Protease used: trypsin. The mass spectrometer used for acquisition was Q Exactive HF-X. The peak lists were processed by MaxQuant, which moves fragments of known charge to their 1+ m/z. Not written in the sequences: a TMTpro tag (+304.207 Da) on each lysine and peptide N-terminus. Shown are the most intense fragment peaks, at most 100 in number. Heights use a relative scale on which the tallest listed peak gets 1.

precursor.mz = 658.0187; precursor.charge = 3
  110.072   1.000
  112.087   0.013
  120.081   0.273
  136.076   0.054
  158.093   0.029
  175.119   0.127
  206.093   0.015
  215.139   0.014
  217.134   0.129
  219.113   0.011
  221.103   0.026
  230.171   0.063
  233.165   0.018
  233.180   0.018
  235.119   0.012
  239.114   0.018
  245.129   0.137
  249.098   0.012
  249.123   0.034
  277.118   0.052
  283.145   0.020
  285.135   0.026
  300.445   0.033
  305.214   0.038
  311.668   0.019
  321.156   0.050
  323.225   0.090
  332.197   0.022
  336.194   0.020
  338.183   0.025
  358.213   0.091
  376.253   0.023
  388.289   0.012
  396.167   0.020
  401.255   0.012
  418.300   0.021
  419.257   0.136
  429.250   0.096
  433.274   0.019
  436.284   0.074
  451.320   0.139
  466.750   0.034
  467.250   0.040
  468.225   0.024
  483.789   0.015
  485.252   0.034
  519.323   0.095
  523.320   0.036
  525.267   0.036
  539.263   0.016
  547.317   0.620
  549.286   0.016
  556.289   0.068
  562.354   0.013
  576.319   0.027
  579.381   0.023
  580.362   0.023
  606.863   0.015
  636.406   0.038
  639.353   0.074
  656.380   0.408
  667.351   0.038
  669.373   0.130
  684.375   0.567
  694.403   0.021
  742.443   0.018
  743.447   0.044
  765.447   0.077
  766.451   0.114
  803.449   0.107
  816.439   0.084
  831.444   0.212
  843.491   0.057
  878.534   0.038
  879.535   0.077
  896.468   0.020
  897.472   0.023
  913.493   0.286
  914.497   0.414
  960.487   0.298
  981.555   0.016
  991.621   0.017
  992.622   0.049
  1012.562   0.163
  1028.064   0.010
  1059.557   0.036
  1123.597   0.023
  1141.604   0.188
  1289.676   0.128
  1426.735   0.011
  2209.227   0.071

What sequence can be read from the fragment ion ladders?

The 3+ precursor ion, m/z 658.0187, has neutral mass 1971.034 Da.

Take water plus a proton (19.018) as the start and read the y series from the C-terminus:
y1 175.119: +156.101 = R
y2 338.183: +163.064 = Y
y3 485.252: +147.069 = F
y4 556.289: +71.037 = A
y5 669.373: +113.084 = L/I
y6 816.439: +147.066 = F
y7 913.493: +97.054 = P
y8 1012.562: +99.069 = V
y9 1141.604: +129.042 = E
Between the last y ion and the whole peptide (MH+): 830.44 = residues not identified by this step

We read the b series from the N-terminus, starting from a proton (1.007):
b1 419.257: +418.250 = N with the terminal +304.21
b2 547.317: +128.060 = Q
b3 684.375: +137.058 = H
b4 831.444: +147.069 = F
b5 960.487: +129.043 = E
b6 1059.557: +99.070 = V

Result: NQHFEVPFIAFYR, 1971.033 Da (calculated). The steps do not tell L from I, so the letters chosen there are not shown by the ladders.

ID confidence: 99%
Assignments: y1 = 175.119; y2 = 338.183; y3 = 485.252; y4 = 556.289; y5 = 669.373; y6 = 816.439; y7 = 913.493; y8 = 1012.562; y9 = 1141.604; b1 = 419.257; b2 = 547.317; b3 = 684.375; b4 = 831.444; b5 = 960.487; b6 = 1059.557; y1-17 = 158.093; y2-17 = 321.156; y3-17 = 468.225; y4-17 = 539.263; y7-17 = 896.468; y9-18 = 1123.597; b3-17 = 667.351; a2 = 519.323; a3 = 656.380; a4 = 803.449; int PF-28 = 217.134; int AF = 219.113; int PF = 245.129; int FE-28 = 249.123; int FE = 277.118; int HF = 285.135; int FIA = 332.197; int PFI = 358.213; int PFIA = 429.250; int PFIAF = 576.319; imm(H) = 110.072; imm(R-17) = 112.087; imm(F) = 120.081; imm(Y) = 136.076; intact tag = 305.214